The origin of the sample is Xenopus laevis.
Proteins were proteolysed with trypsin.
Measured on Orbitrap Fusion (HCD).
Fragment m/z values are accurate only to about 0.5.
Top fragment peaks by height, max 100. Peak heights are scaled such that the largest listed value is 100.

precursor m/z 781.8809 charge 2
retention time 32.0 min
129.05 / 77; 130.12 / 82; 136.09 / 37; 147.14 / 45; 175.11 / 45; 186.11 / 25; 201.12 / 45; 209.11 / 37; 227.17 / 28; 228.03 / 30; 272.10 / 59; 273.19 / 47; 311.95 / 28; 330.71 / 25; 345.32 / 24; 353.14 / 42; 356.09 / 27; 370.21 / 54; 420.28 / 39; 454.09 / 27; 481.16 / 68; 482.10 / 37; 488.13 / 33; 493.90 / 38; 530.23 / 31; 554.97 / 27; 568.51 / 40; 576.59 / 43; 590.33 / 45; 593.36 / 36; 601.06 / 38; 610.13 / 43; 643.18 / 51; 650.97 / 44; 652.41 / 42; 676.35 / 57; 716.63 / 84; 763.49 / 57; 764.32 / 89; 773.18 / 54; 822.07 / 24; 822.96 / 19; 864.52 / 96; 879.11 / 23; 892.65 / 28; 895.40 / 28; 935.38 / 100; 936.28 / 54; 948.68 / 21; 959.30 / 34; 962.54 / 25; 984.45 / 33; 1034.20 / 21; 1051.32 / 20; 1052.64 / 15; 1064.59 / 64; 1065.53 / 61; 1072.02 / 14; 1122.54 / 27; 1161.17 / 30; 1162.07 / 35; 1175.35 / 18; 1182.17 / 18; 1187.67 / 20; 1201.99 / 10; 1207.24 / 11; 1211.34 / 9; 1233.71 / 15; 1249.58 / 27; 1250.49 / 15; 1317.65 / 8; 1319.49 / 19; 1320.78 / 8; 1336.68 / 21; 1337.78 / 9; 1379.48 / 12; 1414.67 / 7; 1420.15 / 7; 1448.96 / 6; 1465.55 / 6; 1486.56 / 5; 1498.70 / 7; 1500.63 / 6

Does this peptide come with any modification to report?
The answer is no.

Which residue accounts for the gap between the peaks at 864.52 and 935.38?
A gap of 70.86 fits alanine (A), residue mass 71.04.

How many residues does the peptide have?
Its length is 15 residues.

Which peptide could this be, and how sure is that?
1. EPSGQEATSTSDLLK (confident, 99%)

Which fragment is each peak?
{"y1-H2O+": 129.05, "y1+": 147.14, "b2-H2O+": 209.11, "b2+": 227.17, "b4-H2O+": 353.14, "b5-H2O+": 481.16, "y6+": 676.35, "y7+": 763.49, "precursor-H2O++": 773.18, "y8+": 864.52, "y9+": 935.38, "y9+ M+1": 936.28, "y10+": 1064.59, "y12+": 1249.58, "y12+ M+1": 1250.49, "y13+": 1336.68, "y13+ M+1": 1337.78}

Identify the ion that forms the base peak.
At m/z 935.38: y9+, corresponding to the last 9 residues (ATSTSDLLK), charge 1+.